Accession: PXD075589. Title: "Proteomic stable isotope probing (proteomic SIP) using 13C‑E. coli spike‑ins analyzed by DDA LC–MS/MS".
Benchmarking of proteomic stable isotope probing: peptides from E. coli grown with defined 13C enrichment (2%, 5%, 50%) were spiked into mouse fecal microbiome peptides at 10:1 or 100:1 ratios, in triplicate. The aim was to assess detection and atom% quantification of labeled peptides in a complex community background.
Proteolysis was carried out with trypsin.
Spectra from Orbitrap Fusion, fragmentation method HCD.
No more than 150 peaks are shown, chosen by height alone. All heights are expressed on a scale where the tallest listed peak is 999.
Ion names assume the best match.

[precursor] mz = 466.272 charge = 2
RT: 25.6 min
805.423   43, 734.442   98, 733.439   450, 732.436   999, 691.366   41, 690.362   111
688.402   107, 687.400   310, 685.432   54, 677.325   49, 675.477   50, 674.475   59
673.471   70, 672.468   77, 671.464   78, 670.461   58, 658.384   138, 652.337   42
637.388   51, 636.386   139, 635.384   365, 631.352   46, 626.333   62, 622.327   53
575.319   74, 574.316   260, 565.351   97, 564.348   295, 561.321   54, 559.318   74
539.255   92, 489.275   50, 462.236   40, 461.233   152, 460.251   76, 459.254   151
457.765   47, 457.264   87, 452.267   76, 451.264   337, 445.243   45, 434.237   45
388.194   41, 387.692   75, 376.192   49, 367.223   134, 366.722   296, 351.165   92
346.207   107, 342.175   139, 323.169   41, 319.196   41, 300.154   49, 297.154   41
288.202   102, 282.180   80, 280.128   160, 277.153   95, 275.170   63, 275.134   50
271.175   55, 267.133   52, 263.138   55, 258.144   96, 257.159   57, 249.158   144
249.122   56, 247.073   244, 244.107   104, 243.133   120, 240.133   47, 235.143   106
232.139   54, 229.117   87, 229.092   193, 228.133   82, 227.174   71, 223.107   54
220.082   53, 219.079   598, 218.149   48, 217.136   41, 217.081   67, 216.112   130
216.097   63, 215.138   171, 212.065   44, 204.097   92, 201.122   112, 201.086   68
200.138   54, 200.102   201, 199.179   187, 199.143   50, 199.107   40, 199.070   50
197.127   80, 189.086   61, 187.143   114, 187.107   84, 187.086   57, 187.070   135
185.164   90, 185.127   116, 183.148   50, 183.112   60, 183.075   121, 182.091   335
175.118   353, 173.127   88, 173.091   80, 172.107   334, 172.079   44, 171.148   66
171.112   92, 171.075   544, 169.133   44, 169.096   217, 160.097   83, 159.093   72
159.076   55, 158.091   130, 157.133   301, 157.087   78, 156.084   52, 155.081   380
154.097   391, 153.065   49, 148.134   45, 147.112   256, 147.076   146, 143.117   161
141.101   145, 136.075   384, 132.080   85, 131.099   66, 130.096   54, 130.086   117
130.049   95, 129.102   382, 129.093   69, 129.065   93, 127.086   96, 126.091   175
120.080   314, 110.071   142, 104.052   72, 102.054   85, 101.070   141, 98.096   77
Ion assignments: y1 175.118; y2 288.202; y3 451.264; y4 564.348; y5 635.384; y6 732.436; y6 2+ 366.722; b2 200.102; b3 297.154; y1-NH3 158.091; y2-NH3 271.175; y3-NH3 434.237; b2-H2O 182.091; b2-NH3 183.075; b3-NH3 280.128; b4-NH3 351.165; a1 101.070; a2 172.107; parent-H2O 2+ 457.264; int. APA 240.133; int. PAI 282.180; int. PAIY 445.243; imm(Y) 136.075; y6 2+ M+1 367.223; y3 M+1 452.267; parent-H2O 2+ M+1 457.765; y4 M+1 565.351; y5 M+1 636.386; y5 M+2 637.388; y6 M+1 733.439; y6 M+2 734.442
Proposed peptide: QAPAIYLR - very high
Formula: C43H70N12O11
Calculated mass: 930.5287 Da
Bond coverage: 6 of 7
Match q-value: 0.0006
Neutral mass: 930.529 Da